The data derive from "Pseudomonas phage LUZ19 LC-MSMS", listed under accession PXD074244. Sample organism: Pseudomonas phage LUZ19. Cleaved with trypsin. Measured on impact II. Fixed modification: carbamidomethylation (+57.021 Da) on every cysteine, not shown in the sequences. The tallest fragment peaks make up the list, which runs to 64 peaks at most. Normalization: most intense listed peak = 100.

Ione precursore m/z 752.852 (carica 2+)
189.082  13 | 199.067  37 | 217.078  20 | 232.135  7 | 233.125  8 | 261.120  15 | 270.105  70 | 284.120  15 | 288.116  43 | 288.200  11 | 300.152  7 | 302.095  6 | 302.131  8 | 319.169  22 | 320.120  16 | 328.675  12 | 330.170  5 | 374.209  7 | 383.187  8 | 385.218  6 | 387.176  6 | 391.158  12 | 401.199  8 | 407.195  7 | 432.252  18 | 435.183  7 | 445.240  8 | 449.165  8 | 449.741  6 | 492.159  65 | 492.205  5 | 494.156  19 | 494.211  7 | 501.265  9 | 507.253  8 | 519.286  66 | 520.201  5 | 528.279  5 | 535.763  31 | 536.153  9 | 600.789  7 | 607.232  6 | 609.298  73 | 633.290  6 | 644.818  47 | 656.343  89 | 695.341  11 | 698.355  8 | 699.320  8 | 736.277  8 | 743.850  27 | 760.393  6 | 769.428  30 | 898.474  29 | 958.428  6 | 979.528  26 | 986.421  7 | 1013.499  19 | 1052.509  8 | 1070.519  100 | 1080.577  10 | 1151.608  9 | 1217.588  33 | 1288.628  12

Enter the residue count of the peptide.
14 residues in total.

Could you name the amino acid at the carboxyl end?
Arginine (R).

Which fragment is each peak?
y3 +SGR at 319.169 | y4 +L at 432.252 | y5 +S at 519.286 | y6 +H at 656.343 | y7 +L at 769.428 | y7++ at 385.218 | y8 +E at 898.474 | y8++ at 449.741 | y9 +D at 1013.499 | y9++ at 507.253 | y10 +G at 1070.519 | y10++ at 535.763 | y11 +F at 1217.588 | y11++ at 609.298 | y12 +A at 1288.628 | y12++ at 644.818 | y13++ +T at 695.341 | b2 +DT at 217.078 | b3 +A at 288.116 | b4 +F at 435.183 | b5 +G at 492.205 | b6 +D at 607.232 | b7 +E at 736.277 | b9 +LH at 986.421 | y10-H2O at 1052.509 | y11-NH3++ at 600.789 | b2-H2O at 199.067 | b3-H2O at 270.105 | a9 at 958.428 | precursor-H2O++ at 743.850 | int AFGD at 391.158 | int FGDE at 449.165

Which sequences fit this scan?
- DTAFGDELHSLSGR (very strong, 99%)

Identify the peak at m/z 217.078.
It is b2 at m/z 217.078: the first 2 residues (DT), charge 1+.